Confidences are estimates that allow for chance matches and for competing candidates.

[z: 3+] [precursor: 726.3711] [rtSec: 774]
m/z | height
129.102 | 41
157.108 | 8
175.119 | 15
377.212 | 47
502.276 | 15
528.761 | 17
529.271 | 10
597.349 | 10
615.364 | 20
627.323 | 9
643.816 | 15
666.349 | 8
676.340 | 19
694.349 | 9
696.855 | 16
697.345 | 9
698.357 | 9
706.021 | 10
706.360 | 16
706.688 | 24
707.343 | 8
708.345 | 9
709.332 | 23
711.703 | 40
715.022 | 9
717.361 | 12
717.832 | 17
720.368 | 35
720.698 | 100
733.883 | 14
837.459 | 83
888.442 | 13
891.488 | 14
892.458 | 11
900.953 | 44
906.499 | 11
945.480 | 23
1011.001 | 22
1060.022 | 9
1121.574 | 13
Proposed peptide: RMPVTAERDTEGITKDTTR (fairly high, 90%)
PTMs: none | Molecular formula: C88H153N29O33S | Calculated monoisotopic mass: 2176.0906 Da | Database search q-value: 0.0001 | From protein: 4Fe-4S ferredoxin iron-sulfur binding domain protein (Amuc_0962, B2UQQ9) | Taxon: Akkermansia muciniphila
Annotated peaks:
y1-H2O	157.108
y1	175.119
y3	377.212
b9++	528.761
b11++	643.816
y12++	696.855
precursor-H2O+++	720.368
precursor-NH3+++	720.698
y16-NH3++	888.442
y8	891.488
b16++	900.953
y17++	945.480
y18++	1011.001
y10	1121.574

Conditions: The specimen is from Akkermansia muciniphila ATCC BAA-835. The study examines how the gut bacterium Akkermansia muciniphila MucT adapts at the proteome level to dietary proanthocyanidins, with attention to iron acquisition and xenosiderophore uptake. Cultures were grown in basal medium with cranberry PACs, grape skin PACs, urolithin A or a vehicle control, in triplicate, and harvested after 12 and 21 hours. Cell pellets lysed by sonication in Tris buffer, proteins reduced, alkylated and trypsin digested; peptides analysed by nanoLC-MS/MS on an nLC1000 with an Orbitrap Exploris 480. Sample conditions: strain: MucT (ATCC BAA-835); material: cells; medium: basal medium; treatment: vehicle control; time: 21 h. The peptides come from proteins digested with trypsin. The instrument in this experiment was Orbitrap Exploris 480; ions were fragmented by HCD.